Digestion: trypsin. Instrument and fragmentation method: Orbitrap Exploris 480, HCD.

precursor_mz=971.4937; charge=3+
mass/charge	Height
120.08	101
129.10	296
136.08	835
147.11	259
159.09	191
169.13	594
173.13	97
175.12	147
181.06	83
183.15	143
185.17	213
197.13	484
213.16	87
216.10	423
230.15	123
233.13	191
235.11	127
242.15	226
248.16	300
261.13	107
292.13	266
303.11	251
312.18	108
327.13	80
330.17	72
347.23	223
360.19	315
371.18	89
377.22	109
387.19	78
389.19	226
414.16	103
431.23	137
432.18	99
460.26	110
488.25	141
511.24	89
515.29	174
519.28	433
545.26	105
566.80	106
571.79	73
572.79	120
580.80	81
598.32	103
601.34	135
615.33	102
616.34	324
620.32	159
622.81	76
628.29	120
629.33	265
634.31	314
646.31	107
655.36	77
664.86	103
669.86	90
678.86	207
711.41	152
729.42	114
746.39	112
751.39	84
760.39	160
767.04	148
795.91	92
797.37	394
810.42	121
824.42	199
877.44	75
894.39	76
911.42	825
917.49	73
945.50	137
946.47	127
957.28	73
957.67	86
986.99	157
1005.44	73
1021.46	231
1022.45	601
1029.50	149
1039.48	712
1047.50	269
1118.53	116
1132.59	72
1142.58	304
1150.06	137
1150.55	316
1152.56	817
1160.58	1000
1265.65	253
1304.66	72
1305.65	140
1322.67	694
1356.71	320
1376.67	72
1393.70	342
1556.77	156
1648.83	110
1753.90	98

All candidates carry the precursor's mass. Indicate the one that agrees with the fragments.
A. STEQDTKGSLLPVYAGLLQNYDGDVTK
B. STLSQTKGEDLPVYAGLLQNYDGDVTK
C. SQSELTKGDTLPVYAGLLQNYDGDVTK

Choice C (SQSELTKGDTLPVYAGLLQNYDGDVTK). Compare the matched b and y ions: 22 for A, 23 for B and 26 for C.

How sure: 0.99
Fragment assignments: 147.11 -> y1 +K; 248.16 -> y2 +T; 347.23 -> y3 +V; 519.28 -> y5 +GD; 634.31 -> y6 +D; 797.37 -> y7 +Y; 911.42 -> y8 +N; 1039.48 -> y9 +Q; 1152.56 -> y10 +L; 1265.65 -> y11 +L; 1322.67 -> y12 +G; 1393.70 -> y13 +A; 1556.77 -> y14 +Y; 216.10 -> b2 +SQ; 432.18 -> b4 +SE; 545.26 -> b5 +L; 646.31 -> b6 +T; 1047.50 -> b10; 1160.58 -> b11 +L; 580.80 -> b11^2; 629.33 -> b12^2 +P; 1356.71 -> b13 +V; 678.86 -> b13^2; 760.39 -> b14^2 +Y; 795.91 -> b15^2 +A; 824.42 -> b16^2 +G; 129.10 -> y1-H2O; 230.15 -> y2-H2O; 894.39 -> y8-NH3; 1021.46 -> y9-H2O; 1022.45 -> y9-NH3; 511.24 -> y9-H2O^2; 1304.66 -> y12-H2O; 1305.65 -> y12-NH3; 1376.67 -> y13-NH3; 414.16 -> b4-H2O; 628.29 -> b6-H2O; 1029.50 -> b10-H2O; 1142.58 -> b11-H2O; 571.79 -> b11-H2O^2; 620.32 -> b12-H2O^2; 669.86 -> b13-H2O^2; 751.39 -> b14-H2O^2; 1132.59 -> a11; 169.13 -> int. PV-CO; 197.13 -> int. PV; 235.11 -> int. YA; 242.15 -> int. LQ; 292.13 -> int. YAG; 330.17 -> int. SEL; 360.19 -> int. PVY; 387.19 -> int. GDTL; 431.23 -> int. PVYA; 488.25 -> int. PVYAG; 601.34 -> int. PVYAGL; 136.08 -> immonium Y